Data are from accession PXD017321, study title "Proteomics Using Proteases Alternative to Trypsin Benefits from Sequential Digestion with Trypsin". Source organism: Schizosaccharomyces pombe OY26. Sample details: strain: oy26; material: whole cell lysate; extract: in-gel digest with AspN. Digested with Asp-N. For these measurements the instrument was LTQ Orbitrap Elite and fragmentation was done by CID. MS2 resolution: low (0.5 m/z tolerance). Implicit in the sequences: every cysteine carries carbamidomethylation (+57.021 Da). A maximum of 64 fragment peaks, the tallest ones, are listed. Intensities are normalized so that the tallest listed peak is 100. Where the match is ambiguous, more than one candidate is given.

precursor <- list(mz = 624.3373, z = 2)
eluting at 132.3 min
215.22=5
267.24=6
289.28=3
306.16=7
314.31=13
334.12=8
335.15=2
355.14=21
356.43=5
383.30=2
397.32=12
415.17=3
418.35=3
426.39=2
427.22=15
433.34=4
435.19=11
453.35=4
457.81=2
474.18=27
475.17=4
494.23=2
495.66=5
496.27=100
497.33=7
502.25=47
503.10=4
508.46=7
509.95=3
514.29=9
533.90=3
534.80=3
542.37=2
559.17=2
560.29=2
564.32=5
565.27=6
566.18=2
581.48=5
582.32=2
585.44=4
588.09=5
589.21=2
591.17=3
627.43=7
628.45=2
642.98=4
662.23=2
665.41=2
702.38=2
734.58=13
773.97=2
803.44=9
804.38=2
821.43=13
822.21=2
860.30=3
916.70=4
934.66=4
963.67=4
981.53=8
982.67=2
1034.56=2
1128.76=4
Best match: DVVISIPAWFT [0.99]
Mods: none
Bonds covered: 8 of 10
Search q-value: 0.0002
From protein: Heat shock protein homolog pss1 (pss1, O59838)
Observed mass: 1246.660 Da
Residues whose order the peaks leave open: D1-V2, P7-A8
Fragment assignments:
215.22=5 (b2)
267.24=6 (y2)
289.28=3 (?)
306.16=7 (?)
314.31=13 (b3)
334.12=8 (?)
335.15=2 (?)
355.14=21 (?)
356.43=5 (?)
383.30=2 (?)
397.32=12 (?)
415.17=3 (?)
418.35=3 (?)
426.39=2 (?)
427.22=15 (b4)
433.34=4 (?)
435.19=11 (y3-18)
453.35=4 (y3)
457.81=2 (?)
474.18=27 (?)
475.17=4 (?)
494.23=2 (?)
495.66=5 (?)
496.27=100 (b5-18)
497.33=7 (b5-18 isotope)
502.25=47 (?)
503.10=4 (?)
508.46=7 (?)
509.95=3 (?)
514.29=9 (b5)
533.90=3 (?)
534.80=3 (?)
542.37=2 (?)
559.17=2 (?)
560.29=2 (?)
564.32=5 (?)
565.27=6 (?)
566.18=2 (?)
581.48=5 (?)
582.32=2 (?)
585.44=4 (?)
588.09=5 (?)
589.21=2 (?)
591.17=3 (?)
627.43=7 (b6)
628.45=2 (b6 isotope)
642.98=4 (?)
662.23=2 (?)
665.41=2 (?)
702.38=2 (?)
734.58=13 (y6)
773.97=2 (?)
803.44=9 (y7-18)
804.38=2 (y7-18 isotope)
821.43=13 (y7)
822.21=2 (?)
860.30=3 (?)
916.70=4 (?)
934.66=4 (y8)
963.67=4 (b9-18)
981.53=8 (b9)
982.67=2 (b9 isotope)
1034.56=2 (?)
1128.76=4 (b10)